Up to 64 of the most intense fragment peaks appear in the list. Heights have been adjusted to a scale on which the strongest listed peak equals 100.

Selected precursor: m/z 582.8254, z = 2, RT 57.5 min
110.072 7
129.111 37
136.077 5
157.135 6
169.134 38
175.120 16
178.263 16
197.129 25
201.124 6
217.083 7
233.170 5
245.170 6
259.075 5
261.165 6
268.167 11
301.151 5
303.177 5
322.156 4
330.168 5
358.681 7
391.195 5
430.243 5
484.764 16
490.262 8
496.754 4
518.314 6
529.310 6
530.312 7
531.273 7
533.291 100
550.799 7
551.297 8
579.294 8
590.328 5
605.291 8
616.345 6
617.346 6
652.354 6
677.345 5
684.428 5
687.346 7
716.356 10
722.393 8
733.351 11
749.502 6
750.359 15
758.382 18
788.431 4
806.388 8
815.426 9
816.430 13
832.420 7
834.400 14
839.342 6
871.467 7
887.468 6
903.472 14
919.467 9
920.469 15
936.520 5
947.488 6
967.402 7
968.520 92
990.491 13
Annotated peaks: [(169.13, "a2"), (175.12, "y1"), (197.13, "b2"), (217.08, "ES internal"), (430.24, "y4"), (484.76, "y9++"), (533.29, "y10++"), (687.35, "y6"), (758.38, "y7"), (871.47, "y8"), (968.52, "y9")]
Putative peptide: VPPIAQESAPR (near certain)
Modifications: none | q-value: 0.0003 | Protein match: Hypothetical conserved membrane protein (RHE_CH02405, Q2K7K1) | Precursor neutral mass: 1163.636 Da

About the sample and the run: The sample was sourced from Rhizobium etli CFN 42. Experimental condition: strain: CFN42; material: bacteroids from root nodules; setting: symbiosis with Phaseolus vulgaris; time: 18 days post-inoculation. Proteins were digested with trypsin. Fragmentation by HCD; spectra measured on LTQ.